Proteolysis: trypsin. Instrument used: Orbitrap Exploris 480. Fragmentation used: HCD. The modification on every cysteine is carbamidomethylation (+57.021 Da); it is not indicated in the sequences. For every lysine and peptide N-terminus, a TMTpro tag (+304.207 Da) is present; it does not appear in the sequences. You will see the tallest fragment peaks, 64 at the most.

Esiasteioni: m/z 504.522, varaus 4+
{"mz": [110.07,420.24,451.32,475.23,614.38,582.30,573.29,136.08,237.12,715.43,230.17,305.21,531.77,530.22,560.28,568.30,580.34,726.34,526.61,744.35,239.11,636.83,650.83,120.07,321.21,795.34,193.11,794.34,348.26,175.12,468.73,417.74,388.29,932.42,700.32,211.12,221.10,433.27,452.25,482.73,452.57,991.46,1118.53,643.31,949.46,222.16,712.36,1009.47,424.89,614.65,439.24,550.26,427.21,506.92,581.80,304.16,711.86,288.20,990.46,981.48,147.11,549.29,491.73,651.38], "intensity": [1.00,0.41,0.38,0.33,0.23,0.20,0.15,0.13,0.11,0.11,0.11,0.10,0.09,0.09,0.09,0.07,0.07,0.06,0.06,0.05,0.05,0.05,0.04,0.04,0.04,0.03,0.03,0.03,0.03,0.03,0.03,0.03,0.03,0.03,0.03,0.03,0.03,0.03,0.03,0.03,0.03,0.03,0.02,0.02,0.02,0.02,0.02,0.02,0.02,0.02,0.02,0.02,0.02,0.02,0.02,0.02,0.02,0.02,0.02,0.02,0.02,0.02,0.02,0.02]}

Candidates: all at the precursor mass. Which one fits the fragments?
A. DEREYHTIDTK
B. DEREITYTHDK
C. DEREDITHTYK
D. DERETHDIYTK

Candidate C.

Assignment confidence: 99%
Labelled peaks:
451.32: y1
614.38: y2
715.43: y3
420.24: b1
549.29: b2
949.46: b5
475.23: b5++
531.77: b6++
582.30: b7++
650.83: b8++
417.74: y4-H2O++
932.42: b5-NH3
573.29: b7-H2O++
211.12: internal-TH-CO
221.10: internal-TH-H2O
239.11: internal-TH
530.22: internal-ERED
110.07: imm(H)
136.08: imm(Y)
305.21: intact tag